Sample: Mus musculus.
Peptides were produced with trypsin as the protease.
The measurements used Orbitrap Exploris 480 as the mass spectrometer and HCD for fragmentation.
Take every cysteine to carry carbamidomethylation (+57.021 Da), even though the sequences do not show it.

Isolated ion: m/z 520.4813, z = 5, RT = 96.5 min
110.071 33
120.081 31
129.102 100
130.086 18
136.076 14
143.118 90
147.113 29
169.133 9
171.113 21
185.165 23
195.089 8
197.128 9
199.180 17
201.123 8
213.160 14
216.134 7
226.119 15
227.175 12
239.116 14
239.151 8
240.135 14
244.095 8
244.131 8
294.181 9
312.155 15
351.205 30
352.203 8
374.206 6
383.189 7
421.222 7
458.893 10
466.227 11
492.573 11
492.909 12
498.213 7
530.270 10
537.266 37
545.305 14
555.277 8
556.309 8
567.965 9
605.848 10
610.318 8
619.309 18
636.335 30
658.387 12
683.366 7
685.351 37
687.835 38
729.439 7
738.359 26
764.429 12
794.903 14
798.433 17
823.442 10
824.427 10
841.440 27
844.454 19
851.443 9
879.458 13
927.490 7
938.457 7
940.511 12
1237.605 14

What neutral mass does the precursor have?
The m/z less the proton mass (1.00728), all multiplied by 5, is 2597.370 Da.

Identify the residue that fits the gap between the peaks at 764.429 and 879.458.
A difference of 115.029 is observed; it matches aspartate (D), residue mass 115.027.

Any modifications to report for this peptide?
None.

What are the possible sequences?
GLQKEEIVLLTHGDSVDKVADGFK, probability 99%

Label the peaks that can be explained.
110.07 (immonium H), 120.08 (immonium F), 129.10 (y1-H2O), 130.09 (y1-NH3), 143.12 (a2), 147.11 (y1), 171.11 (b2), 185.17 (internal IV-CO), 195.09 (internal HG), 199.18 (internal LL-CO), 213.16 (internal IV), 227.18 (internal LL), 239.12 (internal TH), 244.10 (internal ADG), 294.18 (y2), 351.21 (y3), 374.21 (y7-NH3²⁺), 458.89 (y13³⁺), 466.23 (y4), 492.57 (y14³⁺), 492.91 (y14³⁺+i), 530.27 (y15³⁺), 537.27 (y5), 556.31 (b5), 567.97 (y16³⁺), 619.31 (y12²⁺), 636.34 (y6), 685.35 (b6), 687.84 (y13²⁺), 738.36 (y14²⁺), 764.43 (y7), 794.90 (y15²⁺), 798.43 (b7), 851.44 (y16²⁺), 879.46 (y8), 1237.61 (y12)

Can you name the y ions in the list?
y1, y2, y3, y4, y5, y6, y7, y8, y12, y13, y14, y15 and y16.

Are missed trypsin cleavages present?
2 left uncut: after K4 and K18.

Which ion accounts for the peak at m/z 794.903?
That peak, m/z 794.903, is y15²⁺: the last 15 residues (LTHGDSVDKVADGFK), charge 2+.